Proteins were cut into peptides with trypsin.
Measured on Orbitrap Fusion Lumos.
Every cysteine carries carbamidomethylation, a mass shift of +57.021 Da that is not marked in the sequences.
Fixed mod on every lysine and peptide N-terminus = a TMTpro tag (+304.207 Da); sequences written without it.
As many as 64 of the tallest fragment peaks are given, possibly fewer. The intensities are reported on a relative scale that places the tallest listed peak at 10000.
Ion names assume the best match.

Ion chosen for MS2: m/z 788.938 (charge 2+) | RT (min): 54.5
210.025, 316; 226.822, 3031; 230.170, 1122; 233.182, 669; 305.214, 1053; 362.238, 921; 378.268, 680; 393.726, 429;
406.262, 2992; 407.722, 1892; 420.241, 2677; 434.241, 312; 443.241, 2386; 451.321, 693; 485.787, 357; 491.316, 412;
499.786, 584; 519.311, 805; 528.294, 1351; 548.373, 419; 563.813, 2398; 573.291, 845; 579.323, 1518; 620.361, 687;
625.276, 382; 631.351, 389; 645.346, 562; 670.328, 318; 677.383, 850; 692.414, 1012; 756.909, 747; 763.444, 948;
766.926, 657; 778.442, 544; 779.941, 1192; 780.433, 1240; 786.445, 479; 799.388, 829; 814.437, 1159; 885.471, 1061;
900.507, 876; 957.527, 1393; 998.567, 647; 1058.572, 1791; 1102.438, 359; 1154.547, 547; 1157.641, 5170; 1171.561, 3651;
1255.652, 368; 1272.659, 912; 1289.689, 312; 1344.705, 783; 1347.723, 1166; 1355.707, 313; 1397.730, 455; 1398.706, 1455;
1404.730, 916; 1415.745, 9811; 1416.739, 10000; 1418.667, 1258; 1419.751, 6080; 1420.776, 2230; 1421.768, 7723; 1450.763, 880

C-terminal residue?
Arginine (R)

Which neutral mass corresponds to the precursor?
Result 1575.861 Da; calc: (m/z − 1.00728) × 2.

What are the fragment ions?
305.214	intact tag
420.241	b1
434.241	y3-NH3
443.241	b6++
491.316	a2
499.786	b7++
519.311	b2
528.294	b8++
563.813	b9++
579.323	y5
620.361	b3
645.346	b10++
677.383	b4
692.414	y6
763.444	y7
779.941	p-H2O++
780.433	p-NH3++
786.445	a5
814.437	b5
885.471	b6
900.507	y8
957.527	y9
998.567	b7
1058.572	y10
1157.641	y11
1289.689	b10

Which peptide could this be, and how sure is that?
DVTGHAIGAYIR
Confidence: 0.99
Other candidates: none close
Another precursor seems to contribute: TPFGAPEFHNR (2+), giving y4 573.291, b5 778.442, y6 799.388, y10 1171.561